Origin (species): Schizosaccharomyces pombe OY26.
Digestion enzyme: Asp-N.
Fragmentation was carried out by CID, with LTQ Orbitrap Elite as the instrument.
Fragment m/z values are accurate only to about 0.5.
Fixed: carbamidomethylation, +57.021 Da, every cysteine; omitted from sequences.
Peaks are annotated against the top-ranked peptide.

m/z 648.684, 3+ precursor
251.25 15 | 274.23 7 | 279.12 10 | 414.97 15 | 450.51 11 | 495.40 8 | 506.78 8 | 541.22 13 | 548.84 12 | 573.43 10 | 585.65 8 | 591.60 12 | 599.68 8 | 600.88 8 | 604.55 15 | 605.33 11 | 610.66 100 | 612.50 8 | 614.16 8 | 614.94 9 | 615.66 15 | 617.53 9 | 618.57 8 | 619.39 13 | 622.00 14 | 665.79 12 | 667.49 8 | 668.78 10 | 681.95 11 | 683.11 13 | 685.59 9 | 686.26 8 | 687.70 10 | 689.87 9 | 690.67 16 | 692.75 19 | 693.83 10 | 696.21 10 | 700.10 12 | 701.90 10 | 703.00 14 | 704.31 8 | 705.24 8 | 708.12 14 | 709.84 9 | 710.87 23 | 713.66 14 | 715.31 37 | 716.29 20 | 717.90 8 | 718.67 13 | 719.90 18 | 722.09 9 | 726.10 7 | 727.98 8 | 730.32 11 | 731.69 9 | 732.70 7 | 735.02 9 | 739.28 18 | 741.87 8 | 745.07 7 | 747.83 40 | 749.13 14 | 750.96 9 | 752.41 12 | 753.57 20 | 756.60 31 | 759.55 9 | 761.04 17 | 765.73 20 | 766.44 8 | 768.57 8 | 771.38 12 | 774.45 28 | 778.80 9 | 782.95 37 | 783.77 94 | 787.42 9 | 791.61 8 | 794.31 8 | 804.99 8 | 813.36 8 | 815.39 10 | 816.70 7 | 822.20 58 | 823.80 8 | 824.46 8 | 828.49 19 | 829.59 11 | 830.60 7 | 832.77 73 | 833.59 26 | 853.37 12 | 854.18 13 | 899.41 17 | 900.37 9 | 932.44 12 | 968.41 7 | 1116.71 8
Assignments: 495.40 y(4)+, 715.31 y(6)+, 828.49 y(7)+, 899.41 y(8)+, 450.51 y(8)++, 506.78 y(9)++, 822.20 y(15)++, 610.66 y(16)+++, 932.44 b(8)+, 1116.71 b(10)+, 615.66 b(11)++, 853.37 b(15)++, 274.23 a(2)+, 716.29 y(6)+ M+1, 829.59 y(7)+ M+1, 900.37 y(8)+ M+1
Interpretation: DWGKQFGLLAIGYKKYG [highly likely, 90%]
PTMs: none
Formula: C94H138N22O23
Backbone bonds with an ion: 8 of 16
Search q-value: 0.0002
Protein: Probable arginine--tRNA ligase, cytoplasmic (mrs1, O74781)
Protein positions: 189-205
Neutral mass: 1943.030 Da